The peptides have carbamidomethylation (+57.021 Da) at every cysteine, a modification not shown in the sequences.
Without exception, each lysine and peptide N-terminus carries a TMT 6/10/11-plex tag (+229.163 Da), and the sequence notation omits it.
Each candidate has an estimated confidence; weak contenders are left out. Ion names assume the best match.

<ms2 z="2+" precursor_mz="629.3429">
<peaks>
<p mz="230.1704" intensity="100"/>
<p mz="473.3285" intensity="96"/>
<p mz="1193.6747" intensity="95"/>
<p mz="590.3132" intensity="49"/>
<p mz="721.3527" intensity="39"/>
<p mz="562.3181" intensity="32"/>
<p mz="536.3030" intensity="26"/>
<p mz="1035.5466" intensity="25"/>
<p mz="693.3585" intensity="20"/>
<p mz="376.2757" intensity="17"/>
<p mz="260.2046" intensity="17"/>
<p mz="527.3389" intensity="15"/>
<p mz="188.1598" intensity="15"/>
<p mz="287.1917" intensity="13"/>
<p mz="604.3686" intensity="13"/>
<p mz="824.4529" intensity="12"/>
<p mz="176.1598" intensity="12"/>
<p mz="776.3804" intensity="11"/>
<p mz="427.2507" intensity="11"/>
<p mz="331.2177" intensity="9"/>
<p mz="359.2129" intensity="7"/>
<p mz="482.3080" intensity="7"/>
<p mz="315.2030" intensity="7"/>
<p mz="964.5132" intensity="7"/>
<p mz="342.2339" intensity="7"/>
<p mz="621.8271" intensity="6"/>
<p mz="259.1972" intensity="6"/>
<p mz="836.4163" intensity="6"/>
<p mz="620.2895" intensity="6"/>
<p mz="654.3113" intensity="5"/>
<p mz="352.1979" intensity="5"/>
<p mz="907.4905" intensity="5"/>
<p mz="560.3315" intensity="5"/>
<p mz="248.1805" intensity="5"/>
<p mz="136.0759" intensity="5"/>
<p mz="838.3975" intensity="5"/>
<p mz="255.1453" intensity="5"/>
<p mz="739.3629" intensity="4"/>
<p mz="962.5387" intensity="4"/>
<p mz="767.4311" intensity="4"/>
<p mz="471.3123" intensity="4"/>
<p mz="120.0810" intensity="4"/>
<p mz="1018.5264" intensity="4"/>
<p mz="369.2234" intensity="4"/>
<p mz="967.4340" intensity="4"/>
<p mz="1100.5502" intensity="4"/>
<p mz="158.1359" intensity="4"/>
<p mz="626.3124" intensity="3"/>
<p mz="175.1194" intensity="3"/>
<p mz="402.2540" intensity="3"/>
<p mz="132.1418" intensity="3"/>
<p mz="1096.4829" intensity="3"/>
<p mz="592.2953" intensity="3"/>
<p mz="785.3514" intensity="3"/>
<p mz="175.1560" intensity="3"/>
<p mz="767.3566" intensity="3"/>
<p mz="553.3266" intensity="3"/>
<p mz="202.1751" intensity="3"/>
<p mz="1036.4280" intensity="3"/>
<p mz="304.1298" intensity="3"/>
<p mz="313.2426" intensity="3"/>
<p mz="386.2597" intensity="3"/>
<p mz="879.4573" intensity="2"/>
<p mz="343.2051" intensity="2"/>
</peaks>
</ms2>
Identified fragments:
136.0759 imm(Y)
230.1704 tag ion
259.1972 a_1
287.1917 b_1
376.2757 y_1
427.2507 b_3-CH4SO
473.3285 y_2
590.3132 b_4-CH4SO
604.3686 y_3
626.3124 a_4
654.3113 b_4
721.3527 b_5-CH4SO
767.4311 y_4
785.3514 b_5
824.4529 y_5
907.4905 y_6-CH4SO
Ranking:
#1 GM[Oxidation]GYMPK [0.99]
Modifications: oxidation on M2; Mass error: +3.9 ppm; Share of listed intensity explained: 47%; Bonds covered: 6 of 6; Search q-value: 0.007; Order taken from the database: none

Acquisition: The sample material stems from Homo sapiens. Recorded for this sample: material: secretome (cell culture supernatant). Digestion enzyme: trypsin. What were the spectra measured on? Q Exactive.